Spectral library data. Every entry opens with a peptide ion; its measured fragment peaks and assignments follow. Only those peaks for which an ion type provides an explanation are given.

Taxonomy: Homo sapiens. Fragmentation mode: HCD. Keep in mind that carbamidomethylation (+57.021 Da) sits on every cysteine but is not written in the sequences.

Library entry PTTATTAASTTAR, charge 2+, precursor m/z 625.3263
171.114 35 a2
173.093 4 int(TA)
181.098 15 b2-H2O
199.109 39 b2
282.146 39 b3-H2O
300.157 20 b3
343.198 5 a4
353.183 18 b4-H2O
371.195 17 b4
454.233 16 b5-H2O
472.241 5 b5
517.272 25 y5-H2O
535.286 17 y5
606.325 43 y6
616.326 21 parent-H2O++
677.360 54 y7
778.408 70 y8
879.458 100 y9
950.500 45 y10
1051.544 93 y11
1152.586 36 y12
Match confidence: 99%

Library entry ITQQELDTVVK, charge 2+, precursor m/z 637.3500
101.071 93 Q immonium
102.055 45 E immonium
129.102 100 y1-H2O
130.086 28 y1-NH3
147.113 78 y1
187.144 50 a2
197.128 37 b2-H2O
215.139 50 b2
246.181 31 y2
325.186 19 b3-H2O
446.297 34 y4
521.285 55 y9-H2O++
561.323 38 y5
674.413 37 y6
803.446 49 y7
914.474 28 y8-NH3
931.511 51 y8
1042.530 27 y9-NH3
1059.556 31 y9
1160.608 21 y10
Match confidence: 99%

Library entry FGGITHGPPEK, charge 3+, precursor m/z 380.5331
110.072 9 H immonium
120.081 100 F immonium
127.087 3 int(GP-CO)
129.102 7 y1-H2O
130.086 8 y1-NH3
143.118 4 int(GI-CO)
147.113 9 y1
155.082 4 int(GP)
171.113 1 int(GI)
177.102 5 a2
195.088 3 int(HG)
205.097 4 b2
211.119 2 int(TH-CO)
215.139 2 int(IT)
227.103 2 int(PE)
228.134 3 int(GGI)
239.114 4 int(TH)
252.135 2 int(GPP)
258.145 3 y2-H2O
262.119 1 b3
272.161 1 int(GIT)
276.155 2 y2
324.157 2 int(PPE)
329.182 3 int(GGIT)
332.674 7 y6++
355.198 1 y3-H2O
373.208 8 y3
383.198 8 y7++
439.741 1 y8++
452.251 2 y4-H2O
468.251 4 y9++
470.261 15 y4
487.755 2 y10-H2O++
496.762 14 y10++
509.272 3 y5-H2O
527.283 25 y5
646.331 2 y6-H2O
664.341 11 y6
765.389 11 y7
Match confidence: 99%

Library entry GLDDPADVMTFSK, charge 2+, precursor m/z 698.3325
120.082 9 F immonium
129.103 10 y1-H2O
130.087 6 y1-NH3
141.103 5 int(PA-CO)
143.119 82 a2
147.114 12 y1
169.098 5 int(PA)
171.114 51 b2
185.093 2 int(DP-CO)
213.089 3 int(DP)
229.120 4 int(LD)
231.062 2 int(DD)
234.147 11 y2
284.127 15 int(DPA)
286.142 26 b3
381.214 9 y3
383.197 8 int(PADV)
401.170 11 b4
482.266 19 y4
498.252 46 y9++
514.237 5 int(PADVM)
613.312 22 y5
666.281 4 b7-H2O
712.376 15 y6
827.402 24 y7
898.444 22 y8
977.482 5 y9-H2O
995.494 100 y9
1110.523 16 y10
1207.532 2 y11-H2O
1225.550 29 y11
Match confidence: 99%